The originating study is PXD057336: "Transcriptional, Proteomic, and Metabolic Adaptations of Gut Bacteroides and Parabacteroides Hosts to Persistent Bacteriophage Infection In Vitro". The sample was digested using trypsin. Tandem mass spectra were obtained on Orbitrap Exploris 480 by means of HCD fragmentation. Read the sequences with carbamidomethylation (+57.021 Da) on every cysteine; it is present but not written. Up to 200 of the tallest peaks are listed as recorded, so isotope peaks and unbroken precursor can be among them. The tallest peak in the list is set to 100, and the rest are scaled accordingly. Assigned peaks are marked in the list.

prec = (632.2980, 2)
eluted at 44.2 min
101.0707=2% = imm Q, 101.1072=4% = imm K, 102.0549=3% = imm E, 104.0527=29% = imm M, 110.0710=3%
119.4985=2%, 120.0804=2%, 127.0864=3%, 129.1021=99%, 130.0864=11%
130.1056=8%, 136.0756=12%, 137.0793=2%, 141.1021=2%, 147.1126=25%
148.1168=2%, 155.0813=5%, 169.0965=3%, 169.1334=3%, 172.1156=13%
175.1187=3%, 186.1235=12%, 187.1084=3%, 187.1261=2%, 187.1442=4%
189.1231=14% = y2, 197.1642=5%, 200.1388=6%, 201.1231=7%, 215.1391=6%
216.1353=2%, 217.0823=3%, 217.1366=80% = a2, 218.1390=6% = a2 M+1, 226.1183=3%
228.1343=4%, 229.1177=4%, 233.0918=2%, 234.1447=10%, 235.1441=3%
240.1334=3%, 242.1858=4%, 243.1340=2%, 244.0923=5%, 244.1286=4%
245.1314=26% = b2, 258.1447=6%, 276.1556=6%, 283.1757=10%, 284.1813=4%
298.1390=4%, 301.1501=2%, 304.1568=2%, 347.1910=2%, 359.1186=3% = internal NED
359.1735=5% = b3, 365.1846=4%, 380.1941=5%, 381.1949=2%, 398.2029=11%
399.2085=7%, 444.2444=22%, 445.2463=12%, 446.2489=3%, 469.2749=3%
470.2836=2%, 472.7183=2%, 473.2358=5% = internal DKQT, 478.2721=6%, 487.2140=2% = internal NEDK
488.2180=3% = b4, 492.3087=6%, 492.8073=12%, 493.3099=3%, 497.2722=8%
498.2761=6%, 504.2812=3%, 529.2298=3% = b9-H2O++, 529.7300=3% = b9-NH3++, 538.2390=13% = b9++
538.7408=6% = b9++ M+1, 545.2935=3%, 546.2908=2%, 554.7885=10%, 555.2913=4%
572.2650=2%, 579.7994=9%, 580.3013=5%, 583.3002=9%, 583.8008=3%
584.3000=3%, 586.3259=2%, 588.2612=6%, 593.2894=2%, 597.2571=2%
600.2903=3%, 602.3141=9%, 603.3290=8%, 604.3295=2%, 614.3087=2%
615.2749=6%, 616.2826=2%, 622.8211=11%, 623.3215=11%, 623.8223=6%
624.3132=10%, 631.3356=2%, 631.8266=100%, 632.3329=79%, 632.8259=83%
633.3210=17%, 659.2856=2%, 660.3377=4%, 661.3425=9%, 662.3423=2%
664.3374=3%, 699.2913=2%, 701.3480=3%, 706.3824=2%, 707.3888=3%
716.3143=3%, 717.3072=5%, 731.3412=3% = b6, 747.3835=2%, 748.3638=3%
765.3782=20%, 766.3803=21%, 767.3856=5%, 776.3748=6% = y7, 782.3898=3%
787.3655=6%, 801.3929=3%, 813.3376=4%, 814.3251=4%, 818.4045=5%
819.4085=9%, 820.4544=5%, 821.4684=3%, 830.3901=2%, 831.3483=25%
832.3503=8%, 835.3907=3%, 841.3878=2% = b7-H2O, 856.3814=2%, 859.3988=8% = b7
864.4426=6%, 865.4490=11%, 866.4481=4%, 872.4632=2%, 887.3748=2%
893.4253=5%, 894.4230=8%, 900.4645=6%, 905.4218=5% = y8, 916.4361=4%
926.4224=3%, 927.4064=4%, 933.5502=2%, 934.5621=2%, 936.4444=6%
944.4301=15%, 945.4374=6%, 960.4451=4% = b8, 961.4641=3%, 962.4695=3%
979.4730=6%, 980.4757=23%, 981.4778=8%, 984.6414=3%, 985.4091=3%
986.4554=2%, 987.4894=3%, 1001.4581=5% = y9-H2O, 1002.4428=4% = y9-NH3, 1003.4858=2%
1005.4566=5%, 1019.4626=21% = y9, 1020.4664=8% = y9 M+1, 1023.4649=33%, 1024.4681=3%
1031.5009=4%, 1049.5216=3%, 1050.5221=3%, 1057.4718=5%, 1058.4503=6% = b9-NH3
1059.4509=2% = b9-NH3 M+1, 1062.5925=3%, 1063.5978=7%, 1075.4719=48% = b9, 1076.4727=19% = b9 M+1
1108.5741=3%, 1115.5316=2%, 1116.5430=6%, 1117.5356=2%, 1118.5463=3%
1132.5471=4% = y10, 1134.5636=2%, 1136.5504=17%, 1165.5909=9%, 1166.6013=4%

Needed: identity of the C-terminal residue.
Glycine [G].

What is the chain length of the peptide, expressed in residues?
Length: 11 residues.

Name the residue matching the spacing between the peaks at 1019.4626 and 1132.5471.
The interval measures 113.0845 and matches leucine or isoleucine (L/I), residue mass 113.0841.

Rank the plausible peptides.
MLNEDKQTDIG
P(correct): 0.99
Likely co-fragmented peptide: KIEETADLMSK/2 at m/z 632.83, with y1 147.1126, y2 234.1447, b2 242.1858, y3 365.1846, y4 478.2721, y6 664.3374, y7 765.3782, y8 894.4230, b8 900.4645, y9 1023.4649, b9 1031.5009, y10 1136.5504